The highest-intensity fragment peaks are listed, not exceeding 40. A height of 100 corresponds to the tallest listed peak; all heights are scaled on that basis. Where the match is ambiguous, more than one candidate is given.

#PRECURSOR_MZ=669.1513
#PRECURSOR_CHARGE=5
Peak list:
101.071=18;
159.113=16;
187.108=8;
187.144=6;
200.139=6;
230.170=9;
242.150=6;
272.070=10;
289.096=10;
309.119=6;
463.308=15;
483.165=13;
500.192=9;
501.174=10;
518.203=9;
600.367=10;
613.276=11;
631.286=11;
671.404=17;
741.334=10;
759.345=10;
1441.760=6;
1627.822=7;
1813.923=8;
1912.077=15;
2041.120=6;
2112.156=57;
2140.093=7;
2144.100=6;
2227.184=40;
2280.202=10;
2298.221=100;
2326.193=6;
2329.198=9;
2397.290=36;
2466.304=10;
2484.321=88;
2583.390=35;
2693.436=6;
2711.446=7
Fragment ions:
- 101.071: a(1)+
- 159.113: VS-CO internal
- 187.108: VS internal
- 230.170: whole tag
- 242.150: LQ internal
- 272.070: b(2)-NH3+
- 289.096: b(2)+
- 463.308: y(2)+
- 500.192: b(4)-H2O+
- 501.174: b(4)-NH3+
- 518.203: b(4)+
- 600.367: y(3)+
- 613.276: b(5)-H2O+
- 631.286: b(5)+
- 671.404: y(4)+
- 741.334: b(6)-H2O+
- 759.345: b(6)+
- 1912.077: y(13)+
- 2041.120: y(14)+
- 2112.156: y(15)+
- 2227.184: y(16)+
- 2280.202: y(17)-H2O+
- 2298.221: y(17)+
- 2397.290: y(18)+
- 2466.304: y(19)-H2O+
- 2484.321: y(19)+
- 2583.390: y(20)+
- 2693.436: y(21)-H2O+
- 2711.446: y(21)+
Candidates, best first:
  QC[Carbamidomethyl]QTLQVSVADAEQRGENALK[TMT6plex]DAHSK[TMT6plex] | confident
Modified residues: carbamidomethylation on C2, a TMT 6/10/11-plex tag on K21 and a TMT 6/10/11-plex tag on K26 | Calculated mass: 3340.7199 Da | Precursor error: +0.1 ppm | Explained intensity: 88% | Bonds covered: 14 of 25 | Protein's organism: Homo sapiens | Precursor neutral mass: 3340.720 Da | Order not shown by the fragments: Q1-C2, Q3-T4, Q14-D22, S25-K26

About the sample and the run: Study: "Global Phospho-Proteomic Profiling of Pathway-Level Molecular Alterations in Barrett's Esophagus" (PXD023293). The sample was prepared from Homo sapiens. The sample: material: esophageal biopsy; multiplexed: Barrett's esophagus, paired adjacent normal and non-Barrett's control biopsies. Digestion was done with trypsin. Instrument = Q Exactive HF-X. Peaks come from MaxQuant's processed lists, in which most multiply charged fragments are given as 1+.